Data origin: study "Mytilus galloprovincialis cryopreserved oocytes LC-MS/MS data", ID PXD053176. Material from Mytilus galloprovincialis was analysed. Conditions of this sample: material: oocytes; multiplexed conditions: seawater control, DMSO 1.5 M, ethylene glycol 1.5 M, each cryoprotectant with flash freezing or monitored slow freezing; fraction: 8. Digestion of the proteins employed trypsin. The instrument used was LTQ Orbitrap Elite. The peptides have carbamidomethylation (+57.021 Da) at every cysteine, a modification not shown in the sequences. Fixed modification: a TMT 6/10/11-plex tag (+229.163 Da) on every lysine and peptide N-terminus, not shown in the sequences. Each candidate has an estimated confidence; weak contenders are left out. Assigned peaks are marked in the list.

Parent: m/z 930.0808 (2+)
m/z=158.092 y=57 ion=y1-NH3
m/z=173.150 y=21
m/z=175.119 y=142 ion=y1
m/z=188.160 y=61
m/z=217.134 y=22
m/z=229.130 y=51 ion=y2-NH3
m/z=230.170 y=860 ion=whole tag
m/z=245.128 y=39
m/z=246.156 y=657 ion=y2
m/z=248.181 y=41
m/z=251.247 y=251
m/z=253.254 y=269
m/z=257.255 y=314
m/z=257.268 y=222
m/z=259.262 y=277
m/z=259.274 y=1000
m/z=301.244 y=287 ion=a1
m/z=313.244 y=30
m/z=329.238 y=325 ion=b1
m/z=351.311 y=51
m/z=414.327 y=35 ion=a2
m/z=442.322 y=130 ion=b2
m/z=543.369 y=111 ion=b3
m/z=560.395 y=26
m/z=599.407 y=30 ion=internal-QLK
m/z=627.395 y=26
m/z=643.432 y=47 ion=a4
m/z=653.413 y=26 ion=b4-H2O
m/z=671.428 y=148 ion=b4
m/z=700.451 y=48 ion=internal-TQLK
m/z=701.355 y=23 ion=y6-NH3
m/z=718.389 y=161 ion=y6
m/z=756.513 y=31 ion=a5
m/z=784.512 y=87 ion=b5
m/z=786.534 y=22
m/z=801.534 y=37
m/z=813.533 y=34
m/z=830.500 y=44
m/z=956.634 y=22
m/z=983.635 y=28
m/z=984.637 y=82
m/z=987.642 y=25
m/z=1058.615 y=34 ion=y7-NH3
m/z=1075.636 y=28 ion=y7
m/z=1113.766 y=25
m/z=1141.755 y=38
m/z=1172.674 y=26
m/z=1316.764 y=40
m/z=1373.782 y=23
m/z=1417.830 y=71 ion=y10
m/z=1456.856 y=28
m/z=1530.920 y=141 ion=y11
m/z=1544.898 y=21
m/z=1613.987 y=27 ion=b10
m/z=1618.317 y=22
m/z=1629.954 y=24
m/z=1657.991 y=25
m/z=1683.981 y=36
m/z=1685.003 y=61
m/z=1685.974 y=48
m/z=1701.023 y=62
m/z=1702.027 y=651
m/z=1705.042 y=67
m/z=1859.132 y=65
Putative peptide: VITQLKPFLDAR, 0.99
Modified residues: only the fixed ones | Calculated mass: 1858.1446 Da | Share of listed intensity explained: 46% | Bonds covered: 8 of 11 | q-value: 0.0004 | Precursor neutral mass: 1858.147 Da